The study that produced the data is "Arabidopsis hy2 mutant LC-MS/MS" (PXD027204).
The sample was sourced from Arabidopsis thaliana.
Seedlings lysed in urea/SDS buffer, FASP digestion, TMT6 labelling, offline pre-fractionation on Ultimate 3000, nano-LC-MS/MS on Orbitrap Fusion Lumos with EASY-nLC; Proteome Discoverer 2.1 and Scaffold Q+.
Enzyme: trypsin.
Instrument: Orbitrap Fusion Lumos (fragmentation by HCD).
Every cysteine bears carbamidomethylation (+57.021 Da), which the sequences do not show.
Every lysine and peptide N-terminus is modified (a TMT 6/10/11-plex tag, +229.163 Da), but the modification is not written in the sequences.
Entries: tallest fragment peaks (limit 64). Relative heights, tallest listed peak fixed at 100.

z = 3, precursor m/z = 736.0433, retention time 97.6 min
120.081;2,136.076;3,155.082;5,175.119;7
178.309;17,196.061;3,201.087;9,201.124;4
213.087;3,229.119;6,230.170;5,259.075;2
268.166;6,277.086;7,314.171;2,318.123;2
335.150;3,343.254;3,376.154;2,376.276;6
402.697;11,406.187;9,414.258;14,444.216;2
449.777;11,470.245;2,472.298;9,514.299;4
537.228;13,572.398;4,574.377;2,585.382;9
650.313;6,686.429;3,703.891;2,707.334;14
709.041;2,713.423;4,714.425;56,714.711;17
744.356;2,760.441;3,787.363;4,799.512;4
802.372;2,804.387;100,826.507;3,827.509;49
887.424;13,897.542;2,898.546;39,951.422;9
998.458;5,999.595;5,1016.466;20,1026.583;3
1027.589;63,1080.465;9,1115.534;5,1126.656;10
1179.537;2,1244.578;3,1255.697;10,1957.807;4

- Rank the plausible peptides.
  LELELAEVEM(ox)PGLMACR (99%)

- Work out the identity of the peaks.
  175.119 (y1); 335.150 (y2); 406.187 (y3); 537.228 (y4); 650.313 (y5); 707.334 (y6); 804.387 (y7); 402.697 (y7++); 951.422 (y8); 1080.465 (y9); 1179.537 (y10); 343.254 (b1); 472.298 (b2); 585.382 (b3); 714.425 (b4); 827.509 (b5); 898.546 (b6); 1027.589 (b7); 1126.656 (b8); 1255.697 (b9); 318.123 (y2-NH3); 787.363 (y7-NH3); 887.424 (y8-CH4SO); 1016.466 (y9-CH4SO); 1115.534 (y10-CH4SO); 1244.578 (y11-CH4SO); 802.372 (y14-H2O++); 686.429 (a4); 799.512 (a5); 999.595 (a7); 714.711 (p-CH4SO+++); 155.082 (PG internal); 201.087 (AE internal); 201.124 (EV-CO internal); 229.119 (EV internal); 259.075 (EM(ox)-H2O internal); 268.166 (PGL internal); 277.086 (EM(ox) internal); 314.171 (ELA internal); 376.154 (VEM(ox) internal); 470.245 (PGLMA internal); 230.170 (tag ion)

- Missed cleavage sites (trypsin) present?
  No, none.

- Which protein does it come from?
  Adenosylhomocysteinase 1 (SAHH1, O23255), residues 27 to 43; the same sequence is also encoded elsewhere (other genes: 2).

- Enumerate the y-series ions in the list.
  y1, y2, y3, y4, y5, y6, y7, y8, y9 and y10.

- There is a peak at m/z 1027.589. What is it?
  mz=1027.589; ion=b7; description=the first 7 residues (LELELAE), charge 1+